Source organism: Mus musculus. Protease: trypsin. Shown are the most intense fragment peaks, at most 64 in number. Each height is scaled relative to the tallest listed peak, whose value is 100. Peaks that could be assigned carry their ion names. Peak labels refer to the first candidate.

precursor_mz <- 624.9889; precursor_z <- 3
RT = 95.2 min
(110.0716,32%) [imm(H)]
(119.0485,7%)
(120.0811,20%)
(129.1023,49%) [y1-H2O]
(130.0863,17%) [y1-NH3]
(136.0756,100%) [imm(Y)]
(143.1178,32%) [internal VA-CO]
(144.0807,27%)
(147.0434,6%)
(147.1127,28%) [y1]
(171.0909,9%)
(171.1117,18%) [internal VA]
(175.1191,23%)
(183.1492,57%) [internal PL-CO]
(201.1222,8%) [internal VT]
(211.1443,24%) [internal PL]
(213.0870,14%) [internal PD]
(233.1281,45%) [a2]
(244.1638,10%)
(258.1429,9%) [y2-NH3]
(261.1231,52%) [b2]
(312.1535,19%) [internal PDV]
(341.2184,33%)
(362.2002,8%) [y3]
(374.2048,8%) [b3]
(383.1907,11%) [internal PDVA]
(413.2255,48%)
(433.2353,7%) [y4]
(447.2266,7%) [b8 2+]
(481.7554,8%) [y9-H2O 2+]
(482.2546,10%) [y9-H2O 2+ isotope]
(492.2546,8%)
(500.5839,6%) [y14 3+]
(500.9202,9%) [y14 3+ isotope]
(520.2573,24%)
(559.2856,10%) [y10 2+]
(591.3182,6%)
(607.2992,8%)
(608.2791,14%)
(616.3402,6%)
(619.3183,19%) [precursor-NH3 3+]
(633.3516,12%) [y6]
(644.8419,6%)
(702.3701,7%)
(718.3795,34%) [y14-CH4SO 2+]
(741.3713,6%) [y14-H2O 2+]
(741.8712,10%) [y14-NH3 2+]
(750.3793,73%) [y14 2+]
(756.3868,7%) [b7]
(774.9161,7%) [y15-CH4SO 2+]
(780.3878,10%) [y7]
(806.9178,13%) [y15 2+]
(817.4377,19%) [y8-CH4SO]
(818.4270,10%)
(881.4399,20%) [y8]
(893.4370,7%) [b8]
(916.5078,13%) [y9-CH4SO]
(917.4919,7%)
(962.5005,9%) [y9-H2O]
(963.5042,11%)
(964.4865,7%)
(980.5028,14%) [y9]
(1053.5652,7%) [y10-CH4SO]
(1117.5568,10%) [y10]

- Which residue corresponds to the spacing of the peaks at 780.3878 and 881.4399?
  The interval measures 101.0521 and matches threonine (T), residue mass 101.0477.

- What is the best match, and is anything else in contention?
  YPLPDVAHVTM[Oxidation]LSASQK (high)